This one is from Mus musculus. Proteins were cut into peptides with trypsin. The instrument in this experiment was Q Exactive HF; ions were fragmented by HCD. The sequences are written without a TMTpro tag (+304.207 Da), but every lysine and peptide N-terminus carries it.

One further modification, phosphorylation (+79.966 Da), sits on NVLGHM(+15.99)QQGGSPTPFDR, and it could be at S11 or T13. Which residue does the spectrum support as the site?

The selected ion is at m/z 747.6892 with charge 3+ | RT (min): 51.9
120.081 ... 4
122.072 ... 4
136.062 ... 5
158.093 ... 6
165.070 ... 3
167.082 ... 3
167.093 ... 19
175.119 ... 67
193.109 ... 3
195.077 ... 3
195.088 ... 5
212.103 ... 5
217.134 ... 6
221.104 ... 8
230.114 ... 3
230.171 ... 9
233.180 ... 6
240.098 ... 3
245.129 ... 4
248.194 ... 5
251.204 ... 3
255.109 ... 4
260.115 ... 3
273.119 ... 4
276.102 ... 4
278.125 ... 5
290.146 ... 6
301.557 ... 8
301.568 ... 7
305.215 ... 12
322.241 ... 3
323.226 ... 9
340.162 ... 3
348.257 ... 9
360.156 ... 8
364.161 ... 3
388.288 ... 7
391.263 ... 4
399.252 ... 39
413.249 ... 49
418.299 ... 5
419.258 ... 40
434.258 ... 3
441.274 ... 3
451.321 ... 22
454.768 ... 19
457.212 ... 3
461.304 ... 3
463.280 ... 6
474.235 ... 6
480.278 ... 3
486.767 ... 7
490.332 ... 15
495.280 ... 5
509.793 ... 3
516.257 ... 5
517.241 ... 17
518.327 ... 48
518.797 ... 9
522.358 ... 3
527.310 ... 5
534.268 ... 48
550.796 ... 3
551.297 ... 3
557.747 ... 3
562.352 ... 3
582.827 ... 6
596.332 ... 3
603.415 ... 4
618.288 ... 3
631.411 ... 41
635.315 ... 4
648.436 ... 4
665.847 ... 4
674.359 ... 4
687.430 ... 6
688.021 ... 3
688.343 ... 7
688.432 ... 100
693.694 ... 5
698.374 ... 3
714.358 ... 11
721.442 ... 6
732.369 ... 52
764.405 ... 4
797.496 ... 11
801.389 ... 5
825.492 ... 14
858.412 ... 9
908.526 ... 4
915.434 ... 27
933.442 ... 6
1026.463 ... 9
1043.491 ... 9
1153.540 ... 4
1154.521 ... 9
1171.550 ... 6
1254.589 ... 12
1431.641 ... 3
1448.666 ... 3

For y5 at 635.315 and y6 at 732.369, S11 gives a match and placement on T13 gives none. S11 bears the modification, and the peptide is NVLGHM(+15.99)QQGGS(+79.97)PTPFDR.

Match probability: 99%
Peak identities:
* 120.081 = imm. F
* 158.093 = y1-NH3
* 167.093 = int(GH-CO)
* 175.119 = y1
* 195.088 = int(GH)
* 217.134 = int(PF-CO)
* 245.129 = int(PF)
* 273.119 = y2-NH3
* 276.102 = int(M(+15.99)Q)
* 290.146 = y2
* 305.215 = cleaved tag
* 360.156 = int(PFD)
* 391.263 = a1
* 413.249 = b5 2+
* 419.258 = b1
* 486.767 = b6 2+
* 490.332 = a2
* 516.257 = y4-H2O
* 517.241 = y4-NH3
* 518.327 = b2
* 534.268 = y4
* 550.796 = b7 2+
* 551.297 = b7 2+ M+1
* 603.415 = a3
* 618.288 = y5-NH3
* 631.411 = b3
* 635.315 = y5
* 688.432 = b4
* 714.358 = y6-H2O
* 732.369 = y6
* 797.496 = a5
* 801.389 = y7-H3PO4
* 825.492 = b5
* 858.412 = y8-H3PO4
* 908.526 = b6-CH4SO
* 915.434 = y9-H3PO4
* 1043.491 = y10-H3PO4
* 1171.550 = y11-H3PO4